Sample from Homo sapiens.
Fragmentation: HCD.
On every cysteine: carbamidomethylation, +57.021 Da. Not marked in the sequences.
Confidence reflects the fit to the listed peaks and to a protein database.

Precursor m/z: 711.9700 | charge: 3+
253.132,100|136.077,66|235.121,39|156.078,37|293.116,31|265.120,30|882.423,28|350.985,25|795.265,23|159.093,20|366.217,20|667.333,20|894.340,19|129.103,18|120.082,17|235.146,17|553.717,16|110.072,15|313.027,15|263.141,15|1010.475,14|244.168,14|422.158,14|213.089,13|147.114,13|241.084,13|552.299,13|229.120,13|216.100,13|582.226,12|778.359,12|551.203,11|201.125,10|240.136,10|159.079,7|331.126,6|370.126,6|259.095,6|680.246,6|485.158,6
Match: YEEEEDVETGASQDWLPH (high, 90%)
Mass error: +3.3 ppm; Bonds covered: 13 of 17; From protein: rRNA methyltransferase 3, mitochondrial (MRM3, Q9HC36); Protein's organism: Homo sapiens; Neutral mass: 2132.888 Da; Stretches of unproven order: Y1-E2, E8-T9, G10-A11, S12-Q13
What each peak is:
253.132,100 y2|136.077,66 Y immonium|235.121,39 y2-H2O|156.078,37 y1|293.116,31 b2|265.120,30 a2|882.423,28 y7|350.985,25 ?|795.265,23 b6|159.093,20 W immonium|366.217,20 y3|667.333,20 y5|894.340,19 b7|129.103,18 ?|120.082,17 ?|235.146,17 ?|553.717,16 ?|110.072,15 H immonium|313.027,15 ?|263.141,15 ?|1010.475,14 y9|244.168,14 ?|422.158,14 b3|213.089,13 ?|147.114,13 ?|241.084,13 EE-H2O internal|552.299,13 y4|229.120,13 VE internal|216.100,13 SQ internal|582.226,12 ?|778.359,12 y6-NH3|551.203,11 b4|201.125,10 VE-CO internal|240.136,10 ?|159.079,7 TG internal|331.126,6 SQD internal|370.126,6 ?|259.095,6 EE internal|680.246,6 b5|485.158,6 ?